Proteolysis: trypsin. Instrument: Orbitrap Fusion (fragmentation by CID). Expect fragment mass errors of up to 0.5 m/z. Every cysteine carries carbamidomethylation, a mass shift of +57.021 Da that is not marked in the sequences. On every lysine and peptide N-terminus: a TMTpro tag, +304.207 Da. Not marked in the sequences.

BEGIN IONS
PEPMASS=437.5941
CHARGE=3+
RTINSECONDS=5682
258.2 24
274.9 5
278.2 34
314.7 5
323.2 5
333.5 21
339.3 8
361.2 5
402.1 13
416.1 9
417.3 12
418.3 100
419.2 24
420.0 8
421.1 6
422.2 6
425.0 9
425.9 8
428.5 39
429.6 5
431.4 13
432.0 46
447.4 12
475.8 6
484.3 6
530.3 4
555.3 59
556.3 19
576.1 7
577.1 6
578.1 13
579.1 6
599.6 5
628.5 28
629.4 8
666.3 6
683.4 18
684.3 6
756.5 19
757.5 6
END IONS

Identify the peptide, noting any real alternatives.
LPLQHGWR [0.99]

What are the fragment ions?
y3 or b1 (418.3) | y4 (555.3) | y4 2+ (278.2) | b3 (628.5) | b2 2+ (258.2) | b4 (756.5) | y4 isotope (556.3) | y5 (683.4) | y7 2+ or b5 2+ (447.4) | b3 isotope (629.4) | y5-NH3 (666.3) | b4 isotope (757.5) | b6 2+ (475.8) | y5 isotope (684.3) | y2 (361.2)

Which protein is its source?
Bromodomain adjacent to zinc finger domain protein 2A (BAZ2A, Q9UIF9), residues 554 to 561.

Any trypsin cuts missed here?
Missed sites: 0.

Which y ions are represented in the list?
y2, y4 and y5.

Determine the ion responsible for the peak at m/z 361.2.
What appears at m/z 361.2 is y2, namely the last 2 residues (WR), charge 1+.